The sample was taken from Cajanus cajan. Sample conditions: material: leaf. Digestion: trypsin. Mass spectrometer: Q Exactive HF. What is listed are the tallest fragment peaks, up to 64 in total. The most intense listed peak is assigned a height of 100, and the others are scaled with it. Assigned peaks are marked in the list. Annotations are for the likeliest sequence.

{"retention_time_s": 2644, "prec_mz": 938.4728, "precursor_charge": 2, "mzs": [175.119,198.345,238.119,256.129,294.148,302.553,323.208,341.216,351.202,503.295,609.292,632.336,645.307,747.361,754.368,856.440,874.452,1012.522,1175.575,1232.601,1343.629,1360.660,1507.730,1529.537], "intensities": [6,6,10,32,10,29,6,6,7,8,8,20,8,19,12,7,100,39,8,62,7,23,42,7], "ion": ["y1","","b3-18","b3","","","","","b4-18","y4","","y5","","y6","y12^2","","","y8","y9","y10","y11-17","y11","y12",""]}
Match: GPTIFQGYHKDEVQTR
Conf.: 99%
Modified residues: none
Elemental formula: C83H126N24O26
Calculated monoisotopic mass: 1874.9275 Da
Share of listed intensity explained: 61%
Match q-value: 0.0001
Source protein: Long-chain-fatty-acid--CoA ligase (KK1_007740, A0A151U6Y4)
Neutral mass: 1874.931 Da
Order not shown by the fragments: G1-T3, H9-K10, V13-T15